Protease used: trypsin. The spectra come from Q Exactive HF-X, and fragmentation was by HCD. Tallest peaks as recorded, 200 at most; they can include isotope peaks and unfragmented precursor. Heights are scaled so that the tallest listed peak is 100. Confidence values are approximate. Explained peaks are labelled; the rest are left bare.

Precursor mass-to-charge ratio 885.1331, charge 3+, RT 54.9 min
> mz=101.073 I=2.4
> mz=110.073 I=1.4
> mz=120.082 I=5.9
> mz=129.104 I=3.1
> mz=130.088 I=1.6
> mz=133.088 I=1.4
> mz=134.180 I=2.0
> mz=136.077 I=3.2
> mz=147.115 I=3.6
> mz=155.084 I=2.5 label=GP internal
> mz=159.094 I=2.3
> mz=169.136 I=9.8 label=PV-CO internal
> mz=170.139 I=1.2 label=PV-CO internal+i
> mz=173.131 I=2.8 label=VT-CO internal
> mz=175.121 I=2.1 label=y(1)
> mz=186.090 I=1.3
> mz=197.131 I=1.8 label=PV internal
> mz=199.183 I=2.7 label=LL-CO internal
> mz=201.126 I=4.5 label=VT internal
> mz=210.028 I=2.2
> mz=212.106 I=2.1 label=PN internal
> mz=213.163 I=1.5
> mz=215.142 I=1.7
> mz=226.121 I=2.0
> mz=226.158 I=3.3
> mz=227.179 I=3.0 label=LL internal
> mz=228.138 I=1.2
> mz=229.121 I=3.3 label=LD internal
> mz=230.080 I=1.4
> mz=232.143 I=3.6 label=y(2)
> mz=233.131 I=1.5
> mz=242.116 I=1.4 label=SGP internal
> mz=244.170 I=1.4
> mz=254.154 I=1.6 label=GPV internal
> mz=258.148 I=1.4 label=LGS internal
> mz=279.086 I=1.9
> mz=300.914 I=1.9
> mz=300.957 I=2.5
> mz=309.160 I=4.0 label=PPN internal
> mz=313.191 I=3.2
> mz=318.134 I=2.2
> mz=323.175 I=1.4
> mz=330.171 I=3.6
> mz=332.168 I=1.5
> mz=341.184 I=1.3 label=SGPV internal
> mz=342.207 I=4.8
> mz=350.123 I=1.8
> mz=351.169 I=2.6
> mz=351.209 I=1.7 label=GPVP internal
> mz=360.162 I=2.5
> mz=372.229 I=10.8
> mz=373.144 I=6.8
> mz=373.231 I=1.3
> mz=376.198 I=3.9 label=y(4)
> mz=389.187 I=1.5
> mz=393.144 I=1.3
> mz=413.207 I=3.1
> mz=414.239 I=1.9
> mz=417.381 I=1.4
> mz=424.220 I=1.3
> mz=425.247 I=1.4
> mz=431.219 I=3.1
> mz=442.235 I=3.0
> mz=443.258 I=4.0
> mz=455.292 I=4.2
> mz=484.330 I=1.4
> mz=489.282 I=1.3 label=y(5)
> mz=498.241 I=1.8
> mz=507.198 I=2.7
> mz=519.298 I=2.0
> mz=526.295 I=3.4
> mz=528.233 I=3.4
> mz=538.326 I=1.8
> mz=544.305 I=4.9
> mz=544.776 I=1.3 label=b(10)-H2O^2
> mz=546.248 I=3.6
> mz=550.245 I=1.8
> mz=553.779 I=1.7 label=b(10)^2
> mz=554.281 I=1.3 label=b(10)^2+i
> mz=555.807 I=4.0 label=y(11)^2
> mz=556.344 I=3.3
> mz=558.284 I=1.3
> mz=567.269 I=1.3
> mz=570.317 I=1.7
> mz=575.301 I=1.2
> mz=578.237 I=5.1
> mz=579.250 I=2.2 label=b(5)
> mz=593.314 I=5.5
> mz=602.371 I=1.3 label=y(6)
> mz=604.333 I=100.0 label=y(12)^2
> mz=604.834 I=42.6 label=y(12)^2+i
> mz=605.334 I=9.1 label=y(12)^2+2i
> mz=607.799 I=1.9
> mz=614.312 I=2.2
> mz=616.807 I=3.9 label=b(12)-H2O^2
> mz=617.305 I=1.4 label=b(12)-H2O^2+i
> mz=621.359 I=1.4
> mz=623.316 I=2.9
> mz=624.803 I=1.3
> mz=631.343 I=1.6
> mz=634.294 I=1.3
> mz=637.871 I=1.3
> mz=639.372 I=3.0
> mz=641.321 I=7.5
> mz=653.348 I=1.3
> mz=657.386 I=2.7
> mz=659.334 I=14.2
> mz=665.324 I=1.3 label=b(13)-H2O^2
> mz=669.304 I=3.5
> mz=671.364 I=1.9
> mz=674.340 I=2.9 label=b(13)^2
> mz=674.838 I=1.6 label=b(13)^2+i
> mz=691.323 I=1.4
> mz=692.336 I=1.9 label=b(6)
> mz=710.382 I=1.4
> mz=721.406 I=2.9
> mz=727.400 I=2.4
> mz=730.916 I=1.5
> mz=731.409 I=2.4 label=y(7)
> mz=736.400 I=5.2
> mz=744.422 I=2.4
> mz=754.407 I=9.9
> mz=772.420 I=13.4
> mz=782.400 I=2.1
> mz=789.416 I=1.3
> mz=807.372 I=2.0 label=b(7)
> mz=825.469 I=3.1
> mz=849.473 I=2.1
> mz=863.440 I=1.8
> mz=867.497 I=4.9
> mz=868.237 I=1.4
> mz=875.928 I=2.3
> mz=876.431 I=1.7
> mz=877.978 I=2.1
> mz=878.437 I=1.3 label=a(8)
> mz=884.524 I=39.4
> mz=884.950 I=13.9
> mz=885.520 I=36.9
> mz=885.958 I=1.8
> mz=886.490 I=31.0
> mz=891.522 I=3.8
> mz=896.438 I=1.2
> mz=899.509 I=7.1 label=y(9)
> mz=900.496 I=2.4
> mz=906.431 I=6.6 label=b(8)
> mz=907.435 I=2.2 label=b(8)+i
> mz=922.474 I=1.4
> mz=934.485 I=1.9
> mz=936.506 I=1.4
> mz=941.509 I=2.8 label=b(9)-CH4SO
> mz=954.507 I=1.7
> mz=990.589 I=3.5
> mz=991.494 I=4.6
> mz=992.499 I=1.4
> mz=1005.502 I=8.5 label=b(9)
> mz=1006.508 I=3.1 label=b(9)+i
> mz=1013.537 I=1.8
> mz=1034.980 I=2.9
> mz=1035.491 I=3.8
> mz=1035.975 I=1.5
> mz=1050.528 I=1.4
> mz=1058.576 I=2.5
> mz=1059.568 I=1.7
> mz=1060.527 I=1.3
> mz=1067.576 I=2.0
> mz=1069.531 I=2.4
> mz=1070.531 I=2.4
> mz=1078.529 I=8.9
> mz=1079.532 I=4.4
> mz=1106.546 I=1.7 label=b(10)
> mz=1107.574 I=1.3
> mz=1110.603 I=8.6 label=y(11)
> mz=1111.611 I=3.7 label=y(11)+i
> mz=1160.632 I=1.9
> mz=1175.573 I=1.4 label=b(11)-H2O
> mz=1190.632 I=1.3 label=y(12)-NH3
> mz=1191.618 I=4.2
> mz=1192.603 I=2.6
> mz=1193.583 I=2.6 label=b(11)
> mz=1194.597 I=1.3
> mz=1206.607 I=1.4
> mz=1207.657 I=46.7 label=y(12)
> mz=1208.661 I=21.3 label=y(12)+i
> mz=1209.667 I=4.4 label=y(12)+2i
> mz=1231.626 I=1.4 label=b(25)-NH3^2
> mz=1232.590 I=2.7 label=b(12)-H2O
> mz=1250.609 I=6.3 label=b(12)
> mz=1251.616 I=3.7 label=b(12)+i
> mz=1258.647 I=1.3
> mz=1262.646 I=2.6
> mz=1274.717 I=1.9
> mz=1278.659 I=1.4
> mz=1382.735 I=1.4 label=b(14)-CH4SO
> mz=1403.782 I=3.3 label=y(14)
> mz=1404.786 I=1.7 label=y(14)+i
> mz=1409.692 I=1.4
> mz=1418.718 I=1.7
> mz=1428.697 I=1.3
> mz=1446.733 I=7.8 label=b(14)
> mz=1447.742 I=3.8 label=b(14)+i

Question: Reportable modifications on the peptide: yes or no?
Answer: Yes, this peptide has oxidation on M3.

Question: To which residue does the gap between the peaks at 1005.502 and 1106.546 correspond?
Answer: The observed gap, 101.044, agrees with the residue mass of threonine (T), 101.048.

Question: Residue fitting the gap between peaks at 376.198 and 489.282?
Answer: A residue mass of 113.084, that of leucine or isoleucine (L/I), matches the observed gap of 113.084.

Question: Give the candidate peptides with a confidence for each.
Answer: TSM(+15.99)DKLDVVTSGPVPPNPAELLGSGR
Chance of being right: 0.99

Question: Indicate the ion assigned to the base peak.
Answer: Identity of m/z 604.333: y(12)^2 - the last 12 residues (PPNPAELLGSGR), charge 2+.

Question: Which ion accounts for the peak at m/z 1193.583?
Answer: At m/z 1193.583: b(11), corresponding to the first 11 residues (TSMDKLDVVTS), charge 1+.